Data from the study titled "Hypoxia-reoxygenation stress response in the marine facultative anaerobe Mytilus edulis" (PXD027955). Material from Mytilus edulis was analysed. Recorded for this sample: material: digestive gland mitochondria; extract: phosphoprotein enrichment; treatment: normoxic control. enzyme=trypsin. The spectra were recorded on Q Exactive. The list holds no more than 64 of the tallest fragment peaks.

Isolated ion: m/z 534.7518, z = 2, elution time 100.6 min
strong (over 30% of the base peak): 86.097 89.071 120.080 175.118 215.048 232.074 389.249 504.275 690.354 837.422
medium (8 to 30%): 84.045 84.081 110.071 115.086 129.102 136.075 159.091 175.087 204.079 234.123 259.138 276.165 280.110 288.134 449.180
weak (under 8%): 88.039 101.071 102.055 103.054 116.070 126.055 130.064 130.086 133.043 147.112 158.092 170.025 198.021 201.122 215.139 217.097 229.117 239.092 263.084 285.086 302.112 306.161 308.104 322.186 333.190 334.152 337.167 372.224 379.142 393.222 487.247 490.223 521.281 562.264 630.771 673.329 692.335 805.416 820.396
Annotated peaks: y1 = 175.118, y2 = 276.165, y3 = 389.249, y4 = 504.275, y5 = 690.354, y6 = 837.422, b2 = 232.074, b3 = 379.142, y1-17 = 158.092, y2-17 = 259.138, y3-17 = 372.224, y4-17 = 487.247, y5-17 = 673.329, y5-17^2+ = 337.167, y6-17 = 820.396, y7-18^2+ = 490.223, a2 = 204.079, internal DL-28 = 201.122, internal LT = 215.139, internal DL = 229.117, internal C(+57.02)F-28 = 280.110, internal WD = 302.112, internal FW-28 = 306.161, internal C(+57.02)F = 308.104, internal FW = 334.152, internal FWD = 449.180, internal FWDL = 562.264, imm(L/I) = 86.097, imm(D) = 88.039, imm(F) = 120.080, imm(C(cam)) = 133.043, imm(W) = 159.091
Peptide call: AC(+57.02)FWDLTR, 99%
Modifications: carbamidomethylation on C2
Monoisotopic mass: 1067.4859 Da
Intensity explained: 66%
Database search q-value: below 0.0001
From protein: Microtubule-associated protein futsch,Electromotor neuron-associated protein 2 (MEDL_48354, A0A8S3TQ29)
Residues: 270-277
Measured neutral mass: 1067.489 Da